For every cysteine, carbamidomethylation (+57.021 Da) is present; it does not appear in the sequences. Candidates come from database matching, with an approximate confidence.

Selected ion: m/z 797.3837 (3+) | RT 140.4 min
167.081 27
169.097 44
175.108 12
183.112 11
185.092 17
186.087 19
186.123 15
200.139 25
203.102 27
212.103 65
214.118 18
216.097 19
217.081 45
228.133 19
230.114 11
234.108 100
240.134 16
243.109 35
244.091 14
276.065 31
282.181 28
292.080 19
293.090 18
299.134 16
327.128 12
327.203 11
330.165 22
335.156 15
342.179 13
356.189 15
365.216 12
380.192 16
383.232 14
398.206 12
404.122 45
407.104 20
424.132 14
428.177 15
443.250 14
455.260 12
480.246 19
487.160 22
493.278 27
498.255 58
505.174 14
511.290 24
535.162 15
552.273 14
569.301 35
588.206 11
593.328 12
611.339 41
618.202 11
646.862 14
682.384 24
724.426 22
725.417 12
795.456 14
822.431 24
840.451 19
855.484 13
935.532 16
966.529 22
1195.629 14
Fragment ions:
| m/z | ion |
|---|---|
| 234.108 | y_2 +TN |
| 335.156 | y_3 +T |
| 230.114 | b_3 +GTA |
| 398.206 | b_5 +PA |
| 511.290 | b_6 +L |
| 840.451 | b_9 +TDI |
| 1195.629 | b_13 |
| 216.097 | y_2-H2O |
| 217.081 | y_2-NH3 |
| 212.103 | b_3-H2O |
| 380.192 | b_5-H2O |
| 493.278 | b_6-H2O |
| 822.431 | b_9-H2O |
| 935.532 | b_10-H2O |
| 228.133 | internal-LGG |
| 240.134 | internal-APA |
| 243.109 | internal-GGQ |
| 282.181 | internal-PAL |
| 327.203 | internal-VNL |
| 330.165 | internal-LTD |
| 342.179 | internal-QVN |
| 383.232 | internal-PALT |
| 404.122 | internal-CDQ |
| 407.104 | internal-MCD |
| 443.250 | internal-LTDI |
| 455.260 | internal-QVNL |
| 498.255 | internal-PALTD |
| 505.174 | internal-CDQT |
| 535.162 | internal-MCDQ |
| 611.339 | internal-PALTDI |
Candidate peptides:
1. GTAPALTDILGGQVNLMCDQTTN - 90%
Formula: C98H164N28O37S2 | Theoretical neutral mass: 2389.1254 Da | Matched intensity: 56% | Cleavages seen: 7 of 22 | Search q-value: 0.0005 | From protein: Extra-cytoplasmic Solute Receptor (bug, Q1LS60) | Protein's organism: Cupriavidus metallidurans | Neutral mass: 2389.129 Da | Residues the ladder does not order: G1-A3, P4-A5, T7-I9, L10-Q13, V14-Q20, T22-N23

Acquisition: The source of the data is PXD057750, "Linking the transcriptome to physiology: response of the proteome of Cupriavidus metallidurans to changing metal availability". The analysed material came from Cupriavidus metallidurans CH34. Digestion protease: trypsin. Spectra from Orbitrap Exploris 480, fragmentation method HCD.